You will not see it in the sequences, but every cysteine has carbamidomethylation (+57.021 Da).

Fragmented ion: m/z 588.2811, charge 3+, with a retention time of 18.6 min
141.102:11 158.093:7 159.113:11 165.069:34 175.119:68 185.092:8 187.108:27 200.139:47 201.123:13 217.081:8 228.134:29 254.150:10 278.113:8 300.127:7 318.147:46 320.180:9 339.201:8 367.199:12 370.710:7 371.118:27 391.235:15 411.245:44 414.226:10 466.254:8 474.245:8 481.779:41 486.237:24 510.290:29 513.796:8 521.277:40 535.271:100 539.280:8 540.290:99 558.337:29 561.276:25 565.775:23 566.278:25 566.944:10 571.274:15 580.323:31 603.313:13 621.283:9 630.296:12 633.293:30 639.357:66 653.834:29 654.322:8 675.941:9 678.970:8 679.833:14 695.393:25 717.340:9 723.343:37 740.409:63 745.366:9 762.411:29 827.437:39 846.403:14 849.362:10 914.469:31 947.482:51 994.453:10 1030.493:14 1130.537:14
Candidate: (ac)-M(ox)KSVETDSSTVEHVR
Certainty: 99%
Modified residues: acetylation on the N-terminus and oxidation on M1 | Calculated monoisotopic mass: 1761.8203 Da | Protein: Cytoplasmic FMR1-interacting protein 2 (CYFIP2, Q96F07) | Position in protein: 1250-1264 | Organism: Homo sapiens | Neutral mass: 1761.821 Da
Fragment assignments:
141.102 11 unknown
158.093 7 y1-NH3
159.113 11 internal SV-CO
165.069 34 unknown
175.119 68 y1
185.092 8 unknown
187.108 27 internal SV
200.139 47 unknown
201.123 13 internal TV
217.081 8 internal TD
228.134 29 unknown
254.150 10 b2-CH4SO
278.113 8 unknown
300.127 7 unknown
318.147 46 b2
320.180 9 y5²⁺
339.201 8 unknown
367.199 12 unknown
370.710 7 y6²⁺
371.118 27 unknown
391.235 15 unknown
411.245 44 y3
414.226 10 y7²⁺
466.254 8 unknown
474.245 8 unknown
481.779 41 unknown
486.237 24 b4-H2O
510.290 29 unknown
513.796 8 unknown
521.277 40 unknown
535.271 100 unknown
539.280 8 unknown
540.290 99 y4
558.337 29 unknown
561.276 25 unknown
565.775 23 y10²⁺
566.278 25 y10²⁺ 13C
566.944 10 precursor-CH4SO³⁺
571.274 15 unknown
580.323 31 unknown
603.313 13 unknown
621.283 9 y11-H2O²⁺
630.296 12 y11²⁺
633.293 30 b5
639.357 66 y5
653.834 29 unknown
654.322 8 unknown
675.941 9 unknown
678.970 8 unknown
679.833 14 y12²⁺
695.393 25 unknown
717.340 9 unknown
723.343 37 y13²⁺
740.409 63 y6
745.366 9 unknown
762.411 29 unknown
827.437 39 y7
846.403 14 unknown
849.362 10 b7
914.469 31 y8
947.482 51 unknown
994.453 10 unknown
1030.493 14 unknown
1130.537 14 y10

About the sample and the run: The sample was sourced from Homo sapiens. A COFRADIC protocol is applied to enrich ubiquitinated peptides from a native human Jurkat cell lysate and map endogenous ubiquitination sites without tagged ubiquitin or remnant antibodies. A single lysate was processed and its COFRADIC fractions were analysed separately by LC-MS/MS. Experimental condition: run type: fraction series; strain: Jurkat; material: cell lysate; extract: ubiquitinated peptides (COFRADIC enrichment); method: Q Exactive. Method used for fragmentation: HCD.